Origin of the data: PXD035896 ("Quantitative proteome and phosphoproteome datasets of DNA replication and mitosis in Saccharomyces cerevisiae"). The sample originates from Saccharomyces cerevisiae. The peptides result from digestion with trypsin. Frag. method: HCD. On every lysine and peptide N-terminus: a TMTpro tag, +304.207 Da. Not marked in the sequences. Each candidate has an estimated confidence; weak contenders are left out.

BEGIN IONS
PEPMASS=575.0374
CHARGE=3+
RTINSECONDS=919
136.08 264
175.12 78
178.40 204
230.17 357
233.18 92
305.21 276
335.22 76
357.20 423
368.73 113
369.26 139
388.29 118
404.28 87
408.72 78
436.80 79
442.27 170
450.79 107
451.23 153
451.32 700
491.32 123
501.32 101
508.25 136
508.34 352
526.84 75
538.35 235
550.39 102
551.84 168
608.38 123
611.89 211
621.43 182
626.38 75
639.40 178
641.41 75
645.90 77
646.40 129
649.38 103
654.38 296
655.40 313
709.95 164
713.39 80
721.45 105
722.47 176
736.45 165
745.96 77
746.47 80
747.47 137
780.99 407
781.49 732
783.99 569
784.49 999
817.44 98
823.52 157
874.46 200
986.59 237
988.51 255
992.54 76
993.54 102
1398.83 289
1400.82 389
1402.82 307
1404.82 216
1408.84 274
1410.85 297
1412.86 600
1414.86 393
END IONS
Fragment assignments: 451.32 = y1, 508.34 = y2, 621.43 = y3, 722.47 = y4, 823.52 = y5, 986.59 = y6, 369.26 = b1^2, 450.79 = b2^2, 501.32 = b3^2, 551.84 = b4^2, 608.38 = b5^2, 491.32 = y2-NH3, 136.08 = imm(Y), 305.21 = intact tag
Rank 1: KYTTLGK
Certainty: 99%
Mods: only the fixed ones
Chemical formula: C61[13C]21H138N12[15N]6O20
Calculated mass: 1722.0861 Da
Mass error: +2.5 ppm
Share of listed intensity explained: 22%
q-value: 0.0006